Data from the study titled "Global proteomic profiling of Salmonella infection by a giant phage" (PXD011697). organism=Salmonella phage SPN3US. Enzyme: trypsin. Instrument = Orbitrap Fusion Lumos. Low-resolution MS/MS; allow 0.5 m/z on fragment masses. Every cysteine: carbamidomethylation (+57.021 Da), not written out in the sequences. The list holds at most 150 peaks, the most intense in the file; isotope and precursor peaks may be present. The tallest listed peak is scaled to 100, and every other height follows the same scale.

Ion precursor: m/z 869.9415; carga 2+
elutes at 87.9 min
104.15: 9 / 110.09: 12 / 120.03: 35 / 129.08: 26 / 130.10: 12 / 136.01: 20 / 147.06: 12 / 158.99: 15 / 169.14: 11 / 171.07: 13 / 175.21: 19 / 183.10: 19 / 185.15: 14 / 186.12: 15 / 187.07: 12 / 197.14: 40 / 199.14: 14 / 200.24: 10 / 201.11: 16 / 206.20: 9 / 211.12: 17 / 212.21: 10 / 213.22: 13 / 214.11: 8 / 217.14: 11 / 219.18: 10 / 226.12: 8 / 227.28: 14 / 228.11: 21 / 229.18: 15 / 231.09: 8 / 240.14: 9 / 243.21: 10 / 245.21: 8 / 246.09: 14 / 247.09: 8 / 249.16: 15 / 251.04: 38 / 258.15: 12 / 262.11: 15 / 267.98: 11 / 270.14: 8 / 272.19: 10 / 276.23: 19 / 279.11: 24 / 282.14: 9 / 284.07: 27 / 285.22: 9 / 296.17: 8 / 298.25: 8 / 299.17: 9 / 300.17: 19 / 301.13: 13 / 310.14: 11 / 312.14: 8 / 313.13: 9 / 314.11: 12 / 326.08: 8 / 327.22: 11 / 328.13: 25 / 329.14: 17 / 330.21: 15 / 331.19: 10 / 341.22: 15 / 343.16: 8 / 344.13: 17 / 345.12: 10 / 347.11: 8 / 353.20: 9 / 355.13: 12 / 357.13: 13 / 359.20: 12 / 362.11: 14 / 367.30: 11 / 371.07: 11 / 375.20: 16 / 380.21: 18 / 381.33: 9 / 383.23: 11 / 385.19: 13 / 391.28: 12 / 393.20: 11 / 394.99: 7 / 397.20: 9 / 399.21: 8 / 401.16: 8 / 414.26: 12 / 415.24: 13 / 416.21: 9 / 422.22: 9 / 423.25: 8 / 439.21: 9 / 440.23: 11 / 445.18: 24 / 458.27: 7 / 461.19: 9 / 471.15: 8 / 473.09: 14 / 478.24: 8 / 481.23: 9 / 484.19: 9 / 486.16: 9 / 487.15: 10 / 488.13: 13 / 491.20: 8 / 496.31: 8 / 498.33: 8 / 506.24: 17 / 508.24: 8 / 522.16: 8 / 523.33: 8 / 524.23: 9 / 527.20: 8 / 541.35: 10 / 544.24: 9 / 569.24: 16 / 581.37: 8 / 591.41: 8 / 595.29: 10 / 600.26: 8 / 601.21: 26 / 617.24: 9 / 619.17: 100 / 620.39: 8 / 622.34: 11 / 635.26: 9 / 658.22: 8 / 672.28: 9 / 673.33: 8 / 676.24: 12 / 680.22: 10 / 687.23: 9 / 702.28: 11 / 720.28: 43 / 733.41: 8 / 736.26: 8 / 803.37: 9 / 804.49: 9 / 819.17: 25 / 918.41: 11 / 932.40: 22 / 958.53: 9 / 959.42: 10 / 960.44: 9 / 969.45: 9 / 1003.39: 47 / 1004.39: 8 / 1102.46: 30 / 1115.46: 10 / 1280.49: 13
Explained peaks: 147.06: y1 +K, 276.23: y2 +E, 391.28: y3 +D, 522.16: y4 +M, 619.17: y5 +P, 720.28: y6 +T, 819.17: y7 +V, 932.40: y8 +L, 1003.39: y9 +A, 1102.46: y10 +V, 279.11: b2 +MF, 380.21: b3 +T, 524.23: b5 +GS, 736.26: b7 +IV, 129.08: y1-18, 362.11: b3-18, 506.24: b5-18, 251.04: a2, 496.31: a5, 120.03: F immonium, 1004.39: y9 isotope
ID: MFTGSIVALVTPMDEK
Estimated confidence: 0.99
Competing matches: none
Mass error: +0.2 ppm | Matched intensity: 26% | Bonds covered: 13 of 15